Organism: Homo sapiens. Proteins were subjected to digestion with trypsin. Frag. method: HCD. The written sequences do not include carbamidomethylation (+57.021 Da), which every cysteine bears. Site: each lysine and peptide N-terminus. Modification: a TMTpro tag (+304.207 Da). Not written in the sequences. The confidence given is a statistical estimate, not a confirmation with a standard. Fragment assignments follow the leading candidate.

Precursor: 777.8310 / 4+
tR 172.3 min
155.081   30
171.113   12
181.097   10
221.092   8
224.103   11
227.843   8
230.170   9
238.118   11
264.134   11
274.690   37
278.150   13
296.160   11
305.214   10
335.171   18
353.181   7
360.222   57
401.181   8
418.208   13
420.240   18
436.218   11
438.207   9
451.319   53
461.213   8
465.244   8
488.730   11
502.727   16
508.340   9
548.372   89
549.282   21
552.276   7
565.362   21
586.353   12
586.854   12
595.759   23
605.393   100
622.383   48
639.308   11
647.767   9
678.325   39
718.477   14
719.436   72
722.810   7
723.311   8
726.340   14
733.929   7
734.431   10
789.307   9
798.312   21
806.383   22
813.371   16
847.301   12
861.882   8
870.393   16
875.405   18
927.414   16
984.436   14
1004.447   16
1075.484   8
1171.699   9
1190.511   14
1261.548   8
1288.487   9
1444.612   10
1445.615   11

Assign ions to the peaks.
y5+ = 719.436, y5++ = 360.222, y1+ = 451.319, y4+ = 622.383, y3+ = 565.362, b7+ = 927.414, b5+ = 813.371, b6+ = 870.393, b4+ = 726.340, b8+ = 984.436, b3+ = 639.308, whole tag = 305.214, y2+ = 508.340, b1+ = 465.244, b2+ = 552.276

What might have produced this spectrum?
CSSSSGGGS[Phospho]S[Phospho]GDEDGLELDGAPGGGK (confidence 99%)

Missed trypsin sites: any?
There are none.